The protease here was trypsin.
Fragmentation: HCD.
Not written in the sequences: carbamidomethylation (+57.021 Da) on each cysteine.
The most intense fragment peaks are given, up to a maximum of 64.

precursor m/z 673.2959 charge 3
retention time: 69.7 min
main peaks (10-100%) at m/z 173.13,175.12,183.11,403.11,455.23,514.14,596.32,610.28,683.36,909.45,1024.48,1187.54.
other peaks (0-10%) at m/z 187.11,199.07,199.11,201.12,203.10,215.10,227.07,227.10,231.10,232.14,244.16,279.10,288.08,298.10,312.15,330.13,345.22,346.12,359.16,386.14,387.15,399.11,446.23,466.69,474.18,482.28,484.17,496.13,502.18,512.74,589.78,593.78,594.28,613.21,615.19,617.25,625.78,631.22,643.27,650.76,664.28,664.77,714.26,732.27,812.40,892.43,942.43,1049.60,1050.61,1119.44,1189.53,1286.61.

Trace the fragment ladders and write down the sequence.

Taking the precursor at m/z 673.2959 with its charge of 3+, we get a neutral mass of 2016.866 Da.

y ladder, read from the C-terminal end, beginning with water plus a proton (19.018):
y1 175.12: +156.10 = R
y2 232.14: +57.02 = G
y3 345.22: +113.08 = L/I
y4 482.28: +137.06 = H
y? 596.32: +114.04 = a gap consistent with N, or G + G
y? 683.36: +87.04 = S
y? 812.40: +129.04 = E
y? 909.45: +97.05 = P
y? 1024.48: +115.03 = D
y? 1187.54: +163.06 = Y
y? 1286.61: +99.07 = V
End of the y ladder to MH+: 731.26 = residues left unassigned

For the b series, read from the N-terminus and start from a proton (1.007):
b2 201.12: +200.11 = a gap that could be L/I + S, or T + V
b? 732.27: +531.15 = residues left unassigned

Combined: {200.11}{531.15}VYDPES{114.04}HLGR. These steps give only the mass of each gap. Mass does not tell L from I, so L stands for either.

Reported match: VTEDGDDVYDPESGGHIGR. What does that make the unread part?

The gap of 200.11 is VT, calculated 200.116.
The gap of 531.15 is EDGDD, calculated 531.145.
The gap of 114.04 is GG, calculated 114.043.
Its calculated mass is 2016.866 Da, and the precursor gives 2016.866.

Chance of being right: 99%
Peaks accounted for:
175.12,y1
232.14,y2
345.22,y3
482.28,y4
596.32,y6
683.36,y7
812.40,y8
909.45,y9
455.23,y9++
1024.48,y10
512.74,y10++
1187.54,y11
594.28,y11++
1286.61,y12
201.12,b2
732.27,b7
892.43,y9-NH3
446.23,y9-H2O++
183.11,b2-H2O
312.15,b3-H2O
714.26,b7-H2O
173.13,a2
187.11,DV-CO internal
199.11,PE-CO internal
203.10,TE-CO internal
215.10,DV internal
227.10,PE internal
231.10,TE internal
279.10,YD internal
288.08,DGD internal
330.13,DDV internal
346.12,TED internal
387.15,GDDV internal
403.11,DGDD internal